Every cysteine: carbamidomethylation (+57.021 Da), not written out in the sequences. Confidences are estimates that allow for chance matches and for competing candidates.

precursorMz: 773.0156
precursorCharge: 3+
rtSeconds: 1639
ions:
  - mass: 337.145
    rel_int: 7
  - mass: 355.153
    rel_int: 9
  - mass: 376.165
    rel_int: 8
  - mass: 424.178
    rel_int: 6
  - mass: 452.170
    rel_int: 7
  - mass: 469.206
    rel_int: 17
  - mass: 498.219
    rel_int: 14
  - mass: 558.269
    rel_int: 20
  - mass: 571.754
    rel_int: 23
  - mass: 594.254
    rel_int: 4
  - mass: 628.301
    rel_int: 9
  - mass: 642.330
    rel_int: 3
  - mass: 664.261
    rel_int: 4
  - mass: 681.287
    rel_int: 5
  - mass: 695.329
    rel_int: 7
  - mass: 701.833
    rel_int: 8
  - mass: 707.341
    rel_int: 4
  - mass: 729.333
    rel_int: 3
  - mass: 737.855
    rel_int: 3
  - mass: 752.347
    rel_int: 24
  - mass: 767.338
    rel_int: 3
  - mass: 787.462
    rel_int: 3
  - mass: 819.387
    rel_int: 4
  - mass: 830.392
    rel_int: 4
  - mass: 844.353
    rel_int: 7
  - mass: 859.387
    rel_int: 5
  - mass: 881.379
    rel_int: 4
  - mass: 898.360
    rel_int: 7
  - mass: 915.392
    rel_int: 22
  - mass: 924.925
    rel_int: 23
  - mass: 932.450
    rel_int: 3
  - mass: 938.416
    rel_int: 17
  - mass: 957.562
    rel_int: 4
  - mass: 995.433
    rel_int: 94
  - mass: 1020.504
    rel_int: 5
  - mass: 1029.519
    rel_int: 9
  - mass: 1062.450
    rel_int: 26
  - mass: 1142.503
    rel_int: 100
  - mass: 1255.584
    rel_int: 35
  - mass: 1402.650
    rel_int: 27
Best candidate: (pyro)-QKDNPDYAFLFGGEGHGYYR
Confidence: 0.99
PTMs: cyclisation to pyroglutamate on the N-terminus
Molecular formula: C107H141N27O32
Theoretical neutral mass: 2316.0236 Da
Error: +0.6 ppm
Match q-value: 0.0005
Protein match: SUPPRESSOR-OF-WHITE-APRICOT/SURP RNA-binding domain containing protein 1 (SWAP1, O49570)
Protein's organism: Arabidopsis thaliana
Measured neutral mass: 2316.025 Da
Residues whose order the peaks leave open: Q1-N4, P5-D6, G17-R20
Matched peaks:
337.145 → b3-H2O+
452.170 → b4-NH3+
469.206 → b4+
498.219 → y9++
558.269 → y4+
571.754 → y10++
594.254 → internal PDYAF
628.301 → y11++
664.261 → b6-NH3+
681.287 → b6+
695.329 → y5+
701.833 → y12++
707.341 → internal PDYAFL
752.347 → y6+
767.338 → precursor-NH3+++
844.353 → b7+
881.379 → y7+
898.360 → b8-NH3+
915.392 → b8+
924.925 → y16++
938.416 → y8+
995.433 → y9+
1062.450 → b9+
1142.503 → y10+
1255.584 → y11+
1402.650 → y12+

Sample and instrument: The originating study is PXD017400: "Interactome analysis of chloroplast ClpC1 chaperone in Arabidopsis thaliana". The sample was prepared from Arabidopsis thaliana. Experimental condition: material: rosette leaf, StrepTactin affinity eluate. Cleaved with trypsin. Recorded on Q Exactive.